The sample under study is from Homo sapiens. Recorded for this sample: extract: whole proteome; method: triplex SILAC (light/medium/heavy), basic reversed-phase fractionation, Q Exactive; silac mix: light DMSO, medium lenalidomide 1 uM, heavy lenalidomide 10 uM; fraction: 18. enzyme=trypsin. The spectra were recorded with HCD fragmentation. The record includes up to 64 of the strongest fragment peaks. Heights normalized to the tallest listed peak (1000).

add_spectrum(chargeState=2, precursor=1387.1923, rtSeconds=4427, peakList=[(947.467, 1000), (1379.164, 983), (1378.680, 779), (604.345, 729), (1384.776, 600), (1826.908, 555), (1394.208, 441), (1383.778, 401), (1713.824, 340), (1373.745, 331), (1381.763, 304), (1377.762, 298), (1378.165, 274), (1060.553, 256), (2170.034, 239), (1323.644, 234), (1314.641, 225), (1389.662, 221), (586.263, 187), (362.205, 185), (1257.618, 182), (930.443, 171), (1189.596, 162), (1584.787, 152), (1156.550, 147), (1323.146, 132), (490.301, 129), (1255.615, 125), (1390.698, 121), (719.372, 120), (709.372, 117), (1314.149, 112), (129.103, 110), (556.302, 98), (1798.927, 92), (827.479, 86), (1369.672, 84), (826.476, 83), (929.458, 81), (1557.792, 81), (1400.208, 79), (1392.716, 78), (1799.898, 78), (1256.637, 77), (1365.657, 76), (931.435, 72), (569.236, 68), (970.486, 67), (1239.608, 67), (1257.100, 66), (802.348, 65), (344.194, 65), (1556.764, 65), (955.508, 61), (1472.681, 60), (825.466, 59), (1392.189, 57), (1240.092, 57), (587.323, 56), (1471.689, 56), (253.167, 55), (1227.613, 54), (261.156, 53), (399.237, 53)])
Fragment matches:
mz,ion
129.103,y1-H2O
253.167,b2-NH3
261.156,y2
344.194,y3-H2O
362.205,y3
399.237,b3
490.301,y4
587.323,y5-NH3
604.345,y5
709.372,b5
719.372,y6
929.458,y8-H2O
930.443,y8-NH3
947.467,y8
970.486,b8
1060.553,y9
1156.550,b10
1189.596,y10
1255.615,b11
1378.680,parent-NH3++
1471.689,b13
1472.681,b13 iso1
1584.787,b14
1713.824,b15
1826.908,b16
2170.034,b19
Candidate: IREYFGGFGEVESIELPMDNKTNK
Match confidence: firm
PTMs: none
Formula: C123H189N31O40S
Monoisotopic mass: 2772.3429 Da
Matched intensity: 47%
Cleavages seen: 14 of 23
Protein's organism: Homo sapiens